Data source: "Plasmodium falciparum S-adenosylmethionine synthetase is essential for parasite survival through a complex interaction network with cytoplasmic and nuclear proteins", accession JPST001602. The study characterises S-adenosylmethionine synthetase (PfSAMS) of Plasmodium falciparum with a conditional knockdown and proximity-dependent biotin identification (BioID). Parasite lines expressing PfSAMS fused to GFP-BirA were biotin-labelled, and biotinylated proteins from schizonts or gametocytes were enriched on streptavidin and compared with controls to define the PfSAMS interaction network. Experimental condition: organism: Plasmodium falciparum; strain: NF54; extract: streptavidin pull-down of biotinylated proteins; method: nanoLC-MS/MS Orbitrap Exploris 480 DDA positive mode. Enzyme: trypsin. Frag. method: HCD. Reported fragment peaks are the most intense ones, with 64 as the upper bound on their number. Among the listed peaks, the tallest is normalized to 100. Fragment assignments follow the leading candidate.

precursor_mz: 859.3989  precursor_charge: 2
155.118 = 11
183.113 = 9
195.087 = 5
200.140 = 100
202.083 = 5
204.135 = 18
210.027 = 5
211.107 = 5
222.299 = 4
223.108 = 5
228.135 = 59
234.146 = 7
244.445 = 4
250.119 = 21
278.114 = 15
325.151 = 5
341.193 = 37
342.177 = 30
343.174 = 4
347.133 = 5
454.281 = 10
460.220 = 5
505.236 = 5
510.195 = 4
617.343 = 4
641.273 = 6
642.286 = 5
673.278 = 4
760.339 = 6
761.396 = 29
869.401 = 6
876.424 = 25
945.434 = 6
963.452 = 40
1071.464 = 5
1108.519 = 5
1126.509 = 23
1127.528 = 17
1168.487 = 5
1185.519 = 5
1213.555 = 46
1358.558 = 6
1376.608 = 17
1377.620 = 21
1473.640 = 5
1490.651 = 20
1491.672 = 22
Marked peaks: 200.14: a2; 228.14: b2; 1213.56: y11; 963.45: y9; 341.19: y3; 342.18: b3; 761.40: y7; 876.42: y8; 1126.51: y10; 250.12: internal NY-28; 1377.62: b12; 1490.65: y13; 204.14: y2; 1376.61: y12; 278.11: internal NY; 454.28: y4; 945.43: y9-18; 211.11: b2-17; 1473.64: y13-17; 505.24: b4; 325.15: b3-17; 1108.52: y10-18; 195.09: internal HG; 617.34: y5
Proposed peptides:
* NINYSYSN[+0.9840]GSYLHGK | 99%
Modifications: deamidation on N8
Formula: C76H108N20O26
Monoisotopic mass: 1716.7744 Da
Error: +5.2 ppm
Share of listed intensity explained: 78%